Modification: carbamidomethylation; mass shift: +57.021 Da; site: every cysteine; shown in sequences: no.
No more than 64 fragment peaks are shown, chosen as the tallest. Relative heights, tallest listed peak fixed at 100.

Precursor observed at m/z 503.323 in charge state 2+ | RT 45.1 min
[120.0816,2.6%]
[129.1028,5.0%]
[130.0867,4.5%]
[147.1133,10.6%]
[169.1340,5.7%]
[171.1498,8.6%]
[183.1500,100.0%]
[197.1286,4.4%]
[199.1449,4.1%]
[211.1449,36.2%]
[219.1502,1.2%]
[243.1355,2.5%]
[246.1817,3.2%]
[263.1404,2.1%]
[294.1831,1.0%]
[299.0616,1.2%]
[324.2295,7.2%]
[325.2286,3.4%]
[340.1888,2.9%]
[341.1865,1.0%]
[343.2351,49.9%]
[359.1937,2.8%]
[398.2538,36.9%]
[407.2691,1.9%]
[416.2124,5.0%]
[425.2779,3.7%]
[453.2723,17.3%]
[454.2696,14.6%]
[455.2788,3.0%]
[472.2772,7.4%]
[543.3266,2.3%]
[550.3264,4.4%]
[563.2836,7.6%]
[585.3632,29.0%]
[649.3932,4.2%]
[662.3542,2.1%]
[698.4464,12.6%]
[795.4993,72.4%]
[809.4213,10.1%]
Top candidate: PLPILEPVK
Confidence: very high
Elemental formula: C49H84N10O12; Source protein: TIR domain-containing adapter molecule 1 (TICAM1, Q8IUC6); Position in protein: 315-323; Taxon: Homo sapiens
Peaks accounted for:
[120.0816,2.6%] <unknown>
[129.1028,5.0%] <y1-H2O>
[130.0867,4.5%] <y1-NH3>
[147.1133,10.6%] <y1>
[169.1340,5.7%] <int. PV-CO>
[171.1498,8.6%] <unknown>
[183.1500,100.0%] <a2>
[197.1286,4.4%] <int. PV>
[199.1449,4.1%] <unknown>
[211.1449,36.2%] <b2>
[219.1502,1.2%] <unknown>
[243.1355,2.5%] <int. LE>
[246.1817,3.2%] <y2>
[263.1404,2.1%] <unknown>
[294.1831,1.0%] <unknown>
[299.0616,1.2%] <unknown>
[324.2295,7.2%] <int. LPI>
[325.2286,3.4%] <unknown>
[340.1888,2.9%] <int. LEP>
[341.1865,1.0%] <unknown>
[343.2351,49.9%] <y3>
[359.1937,2.8%] <unknown>
[398.2538,36.9%] <y7^2>
[407.2691,1.9%] <unknown>
[416.2124,5.0%] <unknown>
[425.2779,3.7%] <unknown>
[453.2723,17.3%] <int. PILE>
[454.2696,14.6%] <y4-H2O>
[455.2788,3.0%] <unknown>
[472.2772,7.4%] <y4>
[543.3266,2.3%] <unknown>
[550.3264,4.4%] <int. PILEP>
[563.2836,7.6%] <unknown>
[585.3632,29.0%] <y5>
[649.3932,4.2%] <int. PILEPV>
[662.3542,2.1%] <unknown>
[698.4464,12.6%] <y6>
[795.4993,72.4%] <y7>
[809.4213,10.1%] <unknown>

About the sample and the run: The sample is from Homo sapiens. Tandem mass spectra were obtained by HCD.